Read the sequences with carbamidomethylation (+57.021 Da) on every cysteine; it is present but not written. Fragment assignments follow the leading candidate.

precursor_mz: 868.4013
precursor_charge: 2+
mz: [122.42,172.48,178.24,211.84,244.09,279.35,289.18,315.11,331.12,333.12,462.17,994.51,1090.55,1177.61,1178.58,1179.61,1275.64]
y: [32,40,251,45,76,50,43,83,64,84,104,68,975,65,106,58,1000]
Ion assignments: 289.18 = y3 +AAK; 1090.55 = y10; 333.12 = b3 +MSN; 462.17 = b4 +E; 315.11 = b3-H2O; 244.09 = internal NE; 331.12 = internal SNE
Interpretation: MSNEPSPGYNIEQAAK
Confidence in the match: probable
Formula: C73H114N20O27S; Error: -0.1 ppm; Backbone bonds with an ion: 4 of 15; Organism: Trichoplusia ni; Observed mass: 1734.788 Da

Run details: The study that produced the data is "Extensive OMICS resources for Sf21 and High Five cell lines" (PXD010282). Species listed for the study: Spodoptera frugiperda and Trichoplusia ni. Proteolytic enzyme: trypsin. Fragment peaks have been charge-reduced to 1+ wherever their charge could be determined.